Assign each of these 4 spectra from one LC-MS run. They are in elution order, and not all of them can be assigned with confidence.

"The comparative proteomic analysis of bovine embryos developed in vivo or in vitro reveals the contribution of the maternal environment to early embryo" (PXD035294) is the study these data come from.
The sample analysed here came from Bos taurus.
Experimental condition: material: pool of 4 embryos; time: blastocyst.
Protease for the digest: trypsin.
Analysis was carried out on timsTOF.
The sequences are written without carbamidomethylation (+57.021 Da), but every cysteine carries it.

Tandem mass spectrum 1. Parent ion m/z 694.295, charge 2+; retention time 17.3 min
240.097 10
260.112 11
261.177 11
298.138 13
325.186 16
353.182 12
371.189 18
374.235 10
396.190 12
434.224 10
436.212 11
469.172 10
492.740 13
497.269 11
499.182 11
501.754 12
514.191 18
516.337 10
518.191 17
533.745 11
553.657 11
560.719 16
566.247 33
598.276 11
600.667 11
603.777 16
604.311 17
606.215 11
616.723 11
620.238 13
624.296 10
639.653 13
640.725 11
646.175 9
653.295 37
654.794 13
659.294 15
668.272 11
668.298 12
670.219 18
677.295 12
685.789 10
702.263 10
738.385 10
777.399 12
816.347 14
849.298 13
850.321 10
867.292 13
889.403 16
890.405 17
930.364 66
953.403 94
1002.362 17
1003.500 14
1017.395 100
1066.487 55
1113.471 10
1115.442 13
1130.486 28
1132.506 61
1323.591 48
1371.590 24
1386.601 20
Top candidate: EQLSDM(ox)MM(diox)LNK
Estimated confidence: 0.55
Not ruled out: EQLSDM(ox)M(diox)MLNK - 0.30
Protein's organism: Bos taurus
Marked peaks (best match):
* 1017.395 = y8
* 953.403 = y8-CH4SO
* 930.364 = y7
* 1066.487 = y9-CH4SO
* 1130.486 = y9
* 371.189 = b3
* 668.298 = y5
* 353.182 = b3-H2O
* 240.097 = b2-H2O
* 1113.471 = y9-NH3
* 702.263 = b6-H2O
* 374.235 = y3
* 685.789 = p-NH3²⁺

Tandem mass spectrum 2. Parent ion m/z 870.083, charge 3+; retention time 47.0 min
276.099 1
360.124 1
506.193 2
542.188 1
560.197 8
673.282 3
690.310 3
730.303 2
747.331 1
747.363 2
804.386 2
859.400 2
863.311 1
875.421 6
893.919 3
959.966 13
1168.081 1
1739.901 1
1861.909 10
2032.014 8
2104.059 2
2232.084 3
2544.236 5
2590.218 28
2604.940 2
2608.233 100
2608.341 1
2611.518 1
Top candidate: QM(ox)TEALGPSTIRDM(diox)AVAGPEMQVK
Estimated confidence: 0.20
Not ruled out: QM(ox)TEALGPSTIRDMAVAGPEM(diox)QVK - 0.15
Marked peaks (best match):
* 2608.233 = p
* 959.966 = y18²⁺
* 1861.909 = y17
* 2032.014 = y19
* 560.197 = b5-NH3
* 875.421 = b16²⁺
* 690.310 = b6
* 673.282 = b6-NH3
* 2232.084 = y21
* 730.303 = b7-NH3
* 506.193 = b4
* 276.099 = b2
* 360.124 = b3-NH3
* 747.331 = b7

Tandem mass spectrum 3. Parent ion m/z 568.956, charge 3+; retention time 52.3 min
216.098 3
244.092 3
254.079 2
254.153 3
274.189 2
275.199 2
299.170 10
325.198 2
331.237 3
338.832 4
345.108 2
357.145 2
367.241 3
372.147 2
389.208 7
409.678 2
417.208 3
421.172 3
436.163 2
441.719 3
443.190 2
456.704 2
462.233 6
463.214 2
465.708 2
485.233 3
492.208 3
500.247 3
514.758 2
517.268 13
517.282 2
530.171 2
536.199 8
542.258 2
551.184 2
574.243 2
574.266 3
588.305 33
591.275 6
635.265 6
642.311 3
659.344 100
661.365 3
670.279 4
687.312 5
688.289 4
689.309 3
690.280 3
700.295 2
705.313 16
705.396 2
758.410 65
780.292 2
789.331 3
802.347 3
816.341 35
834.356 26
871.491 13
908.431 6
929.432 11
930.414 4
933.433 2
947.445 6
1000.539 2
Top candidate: QAVYENELVAAQDVR
Estimated confidence: 0.75
Marked peaks:
* 659.344 = y6
* 758.410 = y7
* 816.341 = b7-H2O
* 588.305 = y5
* 834.356 = b7
* 705.313 = b6
* 871.491 = y8
* 517.268 = y4
* 929.432 = b8-H2O
* 299.170 = b3
* 536.199 = int. YENE
* 389.208 = y3
* 462.233 = b4
* 947.445 = b8
* 591.275 = b5
* 687.312 = b6-H2O
* 930.414 = b8-NH3
* 688.289 = b6-NH3
* 244.092 = int. EN
* 642.311 = y6-NH3
* 500.247 = y4-NH3
* 216.098 = int. EN-CO
* 1000.539 = y9
* 274.189 = y2
* 574.243 = b5-NH3
* 463.214 = int. AVYE

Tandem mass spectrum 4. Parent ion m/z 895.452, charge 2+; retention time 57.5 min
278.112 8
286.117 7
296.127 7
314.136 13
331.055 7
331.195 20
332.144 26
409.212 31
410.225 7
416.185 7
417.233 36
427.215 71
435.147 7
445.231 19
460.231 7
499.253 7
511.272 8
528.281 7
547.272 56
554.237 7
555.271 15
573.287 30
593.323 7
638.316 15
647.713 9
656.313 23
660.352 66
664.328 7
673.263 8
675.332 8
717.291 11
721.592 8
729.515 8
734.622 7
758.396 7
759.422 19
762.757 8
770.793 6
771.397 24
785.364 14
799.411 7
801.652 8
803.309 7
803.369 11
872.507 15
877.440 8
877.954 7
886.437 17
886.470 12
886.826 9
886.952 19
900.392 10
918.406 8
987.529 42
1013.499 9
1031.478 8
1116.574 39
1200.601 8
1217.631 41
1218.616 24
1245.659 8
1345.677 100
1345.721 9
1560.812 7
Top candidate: ETTIQTEDLVISESPK
Estimated confidence: 0.75
Marked peaks:
* 1345.677 = y12
* 427.215 = b4-H2O
* 660.352 = y6
* 547.272 = y5
* 987.529 = y9
* 1217.631 = y11
* 1116.574 = y10
* 417.233 = a4
* 573.287 = b5
* 332.144 = b3
* 771.397 = y14-H2O²⁺
* 656.313 = b6-H2O
* 331.195 = y3
* 759.422 = y7
* 886.952 = p-NH3²⁺
* 445.231 = b4
* 886.437 = p-H2O²⁺
* 555.271 = b5-H2O
* 872.507 = y8
* 785.364 = b7-H2O
* 314.136 = b3-H2O
* 803.369 = b7
* 900.392 = b8-H2O
* 918.406 = b8
* 1031.478 = b9
* 1200.601 = y11-NH3
* 460.231 = y4
* 664.328 = y12-H2O²⁺